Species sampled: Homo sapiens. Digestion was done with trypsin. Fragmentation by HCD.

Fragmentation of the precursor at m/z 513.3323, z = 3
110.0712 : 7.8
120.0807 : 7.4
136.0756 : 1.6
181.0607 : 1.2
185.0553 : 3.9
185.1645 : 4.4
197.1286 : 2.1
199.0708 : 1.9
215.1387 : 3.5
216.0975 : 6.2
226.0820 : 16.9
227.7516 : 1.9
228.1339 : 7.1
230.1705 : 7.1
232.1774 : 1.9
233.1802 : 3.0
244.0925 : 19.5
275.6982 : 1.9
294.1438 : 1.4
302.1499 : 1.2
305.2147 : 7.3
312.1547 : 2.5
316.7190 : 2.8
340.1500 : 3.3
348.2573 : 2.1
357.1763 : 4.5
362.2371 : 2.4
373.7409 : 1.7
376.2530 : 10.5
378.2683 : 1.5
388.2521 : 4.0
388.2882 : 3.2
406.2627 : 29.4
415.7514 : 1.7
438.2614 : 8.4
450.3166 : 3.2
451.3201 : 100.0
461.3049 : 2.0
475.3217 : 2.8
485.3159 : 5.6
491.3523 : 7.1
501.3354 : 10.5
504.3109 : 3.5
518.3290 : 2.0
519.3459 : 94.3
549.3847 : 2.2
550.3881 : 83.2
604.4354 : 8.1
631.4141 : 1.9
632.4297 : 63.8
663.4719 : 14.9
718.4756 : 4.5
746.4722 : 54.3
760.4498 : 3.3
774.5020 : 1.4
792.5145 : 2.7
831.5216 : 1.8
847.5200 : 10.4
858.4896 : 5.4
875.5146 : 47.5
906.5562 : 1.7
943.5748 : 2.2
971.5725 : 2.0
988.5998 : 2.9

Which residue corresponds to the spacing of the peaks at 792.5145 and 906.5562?
The step is 114.0417; asparagine (N) has residue mass 114.0429 and matches it.

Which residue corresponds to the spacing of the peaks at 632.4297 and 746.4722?
Peak-to-peak difference 114.0425; matches asparagine (N), residue mass 114.0429.

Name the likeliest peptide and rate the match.
(+304.21)-TLINELVK(+304.21)
Match probability: 99%

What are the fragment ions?
m/z 451.32: y1+
m/z 519.35: b2+
m/z 550.39: y2+
m/z 632.43: b3+
m/z 746.47: b4+
m/z 875.51: b5+
m/z 406.26: b1+
m/z 244.09: int(NE)
m/z 226.08: int(NE-H2O)
m/z 663.47: y3+
m/z 501.34: b2-H2O+
m/z 847.52: a5+
m/z 604.44: a3+
m/z 305.21: whole tag
m/z 491.35: a2+
m/z 228.13: int(IN)
m/z 216.10: int(NE-CO)
m/z 858.49: b5-NH3+
m/z 718.48: a4+
m/z 357.18: int(INE)
m/z 388.25: y4-NH3++
m/z 988.60: b6+
m/z 792.51: y4+
m/z 971.57: b6-NH3+
m/z 275.70: y2++
m/z 906.56: y5+
m/z 378.27: a1+
m/z 774.50: y4-H2O+